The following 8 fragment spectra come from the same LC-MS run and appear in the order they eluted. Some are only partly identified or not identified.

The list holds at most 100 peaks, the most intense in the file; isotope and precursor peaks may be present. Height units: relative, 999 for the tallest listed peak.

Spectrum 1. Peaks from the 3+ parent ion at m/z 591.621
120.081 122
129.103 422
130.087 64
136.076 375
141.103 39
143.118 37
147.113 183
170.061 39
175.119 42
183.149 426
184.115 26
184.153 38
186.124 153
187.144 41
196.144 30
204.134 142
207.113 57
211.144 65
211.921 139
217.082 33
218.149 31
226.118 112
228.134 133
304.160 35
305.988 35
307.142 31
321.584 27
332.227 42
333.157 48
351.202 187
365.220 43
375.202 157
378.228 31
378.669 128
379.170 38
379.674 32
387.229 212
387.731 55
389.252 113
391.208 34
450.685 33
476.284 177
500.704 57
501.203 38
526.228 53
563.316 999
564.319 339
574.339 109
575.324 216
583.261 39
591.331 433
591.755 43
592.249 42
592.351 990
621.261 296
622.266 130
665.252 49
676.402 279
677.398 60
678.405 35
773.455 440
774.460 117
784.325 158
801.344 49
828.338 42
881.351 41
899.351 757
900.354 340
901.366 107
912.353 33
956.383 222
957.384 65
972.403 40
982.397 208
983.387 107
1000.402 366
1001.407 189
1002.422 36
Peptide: AYRDDYDTPISSGK(+57.02)K [0.75]
Measured neutral mass: 1771.841 Da
Fragment assignments:
129.103	y_1-H2O
130.087	y_1-NH3
136.076	Imm-Y
147.113	y_1
183.149	int(PI-CO)
184.153	int(PI-CO) M+1
207.113	a_2
211.144	int(PI)
217.082	int(DT)
332.227	y_2
378.228	y_7-H2O++
387.229	y_7++
387.731	y_7++ M+1
389.252	y_3
391.208	b_3
476.284	y_4
500.704	b_8++
501.203	b_8++ M+1
563.316	y_5
564.319	y_5 M+1
621.261	b_5
622.266	b_5 M+1
676.402	y_6
773.455	y_7
774.460	y_7 M+1
784.325	b_6
881.351	b_7-H2O
899.351	b_7
900.354	b_7 M+1
901.366	b_7 M+2
972.403	a_8
982.397	b_8-H2O
983.387	b_8-NH3
1000.402	b_8
1001.407	b_8 M+1

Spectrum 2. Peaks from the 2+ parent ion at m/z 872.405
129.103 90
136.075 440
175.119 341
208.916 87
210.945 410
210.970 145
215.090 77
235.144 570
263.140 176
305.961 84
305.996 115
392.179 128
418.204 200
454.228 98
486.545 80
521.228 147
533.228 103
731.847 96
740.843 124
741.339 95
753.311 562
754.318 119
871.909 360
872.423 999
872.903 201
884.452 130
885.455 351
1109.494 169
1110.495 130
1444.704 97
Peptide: YVEELNNKGYDQDR selected as M+1 [0.99]
Measured neutral mass: 1742.795 Da (M+1 peak)
Fragment assignments:
136.075	Imm-Y
175.119	y_1
235.144	a_2
263.140	b_2
392.179	b_3
418.204	y_3
521.228	b_4
533.228	y_4
740.843	y_12++
741.339	y_12++ M+1
753.311	y_6
754.318	y_6 M+1
1109.494	y_9
1110.495	y_9 M+1

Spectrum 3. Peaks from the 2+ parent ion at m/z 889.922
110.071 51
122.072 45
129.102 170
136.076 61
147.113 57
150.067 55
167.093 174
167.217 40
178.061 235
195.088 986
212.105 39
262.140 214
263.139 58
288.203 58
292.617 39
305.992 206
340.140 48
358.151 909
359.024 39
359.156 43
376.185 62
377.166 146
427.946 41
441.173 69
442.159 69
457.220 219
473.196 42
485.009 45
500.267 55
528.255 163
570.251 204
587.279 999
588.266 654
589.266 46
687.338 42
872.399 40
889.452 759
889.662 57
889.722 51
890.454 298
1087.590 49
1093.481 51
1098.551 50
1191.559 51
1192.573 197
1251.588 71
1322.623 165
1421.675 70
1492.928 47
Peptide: GHYVAN(+0.98)SYSLVPNNDK [0.80]
Measured neutral mass: 1777.829 Da
Fragment assignments:
110.071	Imm-H
129.102	y_1-H2O
136.076	Imm-Y
147.113	y_1
167.093	a_2
195.088	b_2
212.105	int(PN)
262.140	y_2
263.139	int(YV)
340.140	b_3-H2O
358.151	b_3
359.156	b_3 M+1
376.185	y_3
441.173	int(PNND)
457.220	b_4
473.196	y_4-NH3
528.255	b_5
570.251	y_5-NH3
587.279	y_5
1192.573	b_11
1251.588	y_11
1322.623	y_12

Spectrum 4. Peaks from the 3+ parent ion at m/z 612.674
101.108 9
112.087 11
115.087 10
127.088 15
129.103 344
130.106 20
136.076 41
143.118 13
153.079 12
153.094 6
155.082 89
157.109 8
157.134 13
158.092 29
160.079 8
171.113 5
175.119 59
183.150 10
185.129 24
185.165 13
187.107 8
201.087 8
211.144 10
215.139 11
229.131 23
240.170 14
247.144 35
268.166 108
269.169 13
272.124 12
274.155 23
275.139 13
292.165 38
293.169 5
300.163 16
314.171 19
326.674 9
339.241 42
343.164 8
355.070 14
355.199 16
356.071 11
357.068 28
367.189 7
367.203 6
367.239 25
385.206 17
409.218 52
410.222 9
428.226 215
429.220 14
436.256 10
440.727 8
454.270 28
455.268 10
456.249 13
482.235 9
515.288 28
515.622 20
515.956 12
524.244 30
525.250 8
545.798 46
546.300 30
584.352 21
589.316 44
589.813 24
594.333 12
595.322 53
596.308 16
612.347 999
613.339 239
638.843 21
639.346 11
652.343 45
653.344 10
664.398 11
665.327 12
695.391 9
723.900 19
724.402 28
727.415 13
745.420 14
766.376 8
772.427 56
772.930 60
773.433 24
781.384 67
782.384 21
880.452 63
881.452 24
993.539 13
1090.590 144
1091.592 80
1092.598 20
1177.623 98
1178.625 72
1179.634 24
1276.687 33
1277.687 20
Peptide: KYPGLVSPIVEKDYAR selected as M+1 [0.99]
Measured neutral mass: 1835.000 Da (M+1 peak)
Fragment assignments:
101.108	a_1
112.087	Imm-R-NH3
127.088	int(PG-CO)
136.076	Imm-Y
143.118	int(GL-CO)
155.082	int(PG)
157.109	y_1-H2O
158.092	y_1-NH3
171.113	int(GL)
175.119	y_1
183.150	int(PI-CO)
187.107	int(VS)
211.144	int(PI)
229.131	y_2-NH3
268.166	int(PGL)
269.169	int(PGL) M+1
274.155	b_2-H2O
275.139	b_2-NH3
292.165	b_2
293.169	b_2 M+1
326.674	y_5++
409.218	y_3
410.222	y_3 M+1
428.226	b_4-H2O
440.727	y_7++
515.288	y_14+++
515.622	y_14+++ M+1
515.956	y_14+++ M+2
524.244	y_4
525.250	y_4 M+1
545.798	y_9++
546.300	y_9++ M+1
589.316	y_10++
589.813	y_10++ M+1
638.843	y_11++
639.346	y_11++ M+1
652.343	y_5
653.344	y_5 M+1
695.391	y_12++
723.900	y_13++
724.402	y_13++ M+1
727.415	b_7-H2O
745.420	b_7
772.427	y_14++
772.930	y_14++ M+1
773.433	y_14++ M+2
781.384	y_6
782.384	y_6 M+1
880.452	y_7
881.452	y_7 M+1
993.539	y_8
1090.590	y_9
1091.592	y_9 M+1
1092.598	y_9 M+2
1177.623	y_10
1178.625	y_10 M+1
1179.634	y_10 M+2
1276.687	y_11
1277.687	y_11 M+1

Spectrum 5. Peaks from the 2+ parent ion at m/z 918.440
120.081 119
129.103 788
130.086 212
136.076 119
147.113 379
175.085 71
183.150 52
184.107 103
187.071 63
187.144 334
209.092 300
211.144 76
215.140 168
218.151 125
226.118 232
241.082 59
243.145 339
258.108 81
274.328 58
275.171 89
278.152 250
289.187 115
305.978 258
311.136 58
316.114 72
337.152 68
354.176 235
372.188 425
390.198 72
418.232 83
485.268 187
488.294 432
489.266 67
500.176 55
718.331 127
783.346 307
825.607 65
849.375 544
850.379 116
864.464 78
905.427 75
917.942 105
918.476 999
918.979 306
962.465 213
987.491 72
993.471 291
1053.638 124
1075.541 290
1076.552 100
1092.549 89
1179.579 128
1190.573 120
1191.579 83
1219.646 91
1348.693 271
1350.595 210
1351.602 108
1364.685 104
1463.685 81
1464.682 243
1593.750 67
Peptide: NKELC(+57.02)DLIMNADEAAK selected as M+1 [0.99]
Measured neutral mass: 1834.865 Da (M+1 peak)
Fragment assignments:
129.103	y_1-H2O
130.086	y_1-NH3
147.113	y_1
187.071	int(AD)
218.151	y_2
226.118	b_2-NH3
243.145	b_2
289.187	y_3
316.114	int(ADE)
354.176	b_3-H2O
372.188	b_3
418.232	y_4
485.268	b_4
718.331	y_7
849.375	y_8
850.379	y_8 M+1
917.942	precursor++
962.465	y_9
1075.541	y_10
1076.552	y_10 M+1
1190.573	y_11
1191.579	y_11 M+1
1350.595	y_12
1351.602	y_12 M+1
1463.685	y_13
1464.682	y_13 M+1

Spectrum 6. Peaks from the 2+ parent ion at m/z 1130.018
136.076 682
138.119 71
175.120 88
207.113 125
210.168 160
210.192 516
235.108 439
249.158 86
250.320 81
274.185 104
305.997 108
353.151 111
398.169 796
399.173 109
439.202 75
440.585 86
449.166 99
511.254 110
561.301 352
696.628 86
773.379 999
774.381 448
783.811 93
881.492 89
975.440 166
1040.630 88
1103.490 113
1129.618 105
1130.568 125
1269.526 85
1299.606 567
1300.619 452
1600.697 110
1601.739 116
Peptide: AYYIFGEDPVQSDPDASEVR selected as M+1 [0.99]
Measured neutral mass: 2258.021 Da (M+1 peak)
Fragment assignments:
136.076	Imm-Y
175.120	y_1
207.113	a_2
235.108	b_2
274.185	y_2
398.169	b_3
399.173	b_3 M+1
449.166	int(FGED)
511.254	b_4
561.301	y_5
773.379	y_7
774.381	y_7 M+1
975.440	y_9
1103.490	y_10
1299.606	y_12
1300.619	y_12 M+1
1600.697	y_15

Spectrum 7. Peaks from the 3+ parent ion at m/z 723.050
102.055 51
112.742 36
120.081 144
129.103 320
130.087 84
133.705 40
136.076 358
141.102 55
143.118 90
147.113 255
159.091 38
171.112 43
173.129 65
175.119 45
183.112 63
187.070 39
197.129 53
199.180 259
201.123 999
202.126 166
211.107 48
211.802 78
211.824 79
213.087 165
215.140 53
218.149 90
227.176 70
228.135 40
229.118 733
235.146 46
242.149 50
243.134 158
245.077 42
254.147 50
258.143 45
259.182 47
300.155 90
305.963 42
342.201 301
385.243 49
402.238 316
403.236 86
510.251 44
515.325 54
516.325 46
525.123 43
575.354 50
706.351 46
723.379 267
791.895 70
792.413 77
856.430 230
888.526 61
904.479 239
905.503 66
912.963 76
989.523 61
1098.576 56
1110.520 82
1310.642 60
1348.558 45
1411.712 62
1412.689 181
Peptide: DLLLEGITSIDEKDIEYAK selected as M+2 [0.90]
Measured neutral mass: 2166.128 Da (M+2 peak)
Fragment assignments:
102.055	Imm-E
129.103	y_1-H2O
130.087	y_1-NH3
136.076	Imm-Y
143.118	int(GI-CO)
147.113	y_1
171.112	int(GI)
187.070	int(EG)
197.129	int(IT-H2O)
199.180	int(LL-CO)
201.123	a_2
202.126	a_2 M+1
211.107	b_2-H2O
215.140	int(IT)
218.149	y_2
227.176	int(LL)
229.118	b_2
243.134	int(LE)
245.077	int(DE)
258.143	int(EK)
300.155	int(LEG)
342.201	b_3
510.251	y_4
706.351	y_12++
1110.520	y_9
1310.642	y_11
1411.712	y_12

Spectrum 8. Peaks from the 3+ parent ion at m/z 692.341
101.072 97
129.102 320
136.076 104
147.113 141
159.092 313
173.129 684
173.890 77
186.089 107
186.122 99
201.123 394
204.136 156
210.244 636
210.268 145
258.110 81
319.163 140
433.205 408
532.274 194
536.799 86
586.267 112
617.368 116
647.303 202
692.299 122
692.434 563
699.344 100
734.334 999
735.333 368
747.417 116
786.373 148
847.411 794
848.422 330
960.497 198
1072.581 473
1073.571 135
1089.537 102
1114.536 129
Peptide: SLAWDNVAQEIISDVNDGK selected as M+1 [0.99]
Measured neutral mass: 2074.001 Da (M+1 peak)
Fragment assignments:
101.072	Imm-Q
129.102	y_1-H2O
147.113	y_1
159.092	Imm-W
173.129	a_2
186.122	y_2-H2O
201.123	b_2
204.136	y_2
258.110	int(QE)
319.163	y_3
433.205	y_4
532.274	y_5
647.303	y_6
734.334	y_7
735.333	y_7 M+1
786.373	b_7
847.411	y_8
848.422	y_8 M+1
960.497	y_9
1089.537	y_10
1114.536	b_10

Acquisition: The sample was sourced from Clostridioides difficile 630. Experimental condition: strain: 630; material: spores; extract: total spore proteins, urea 8 M. enzyme=trypsin. Setup: Q Exactive HF, HCD.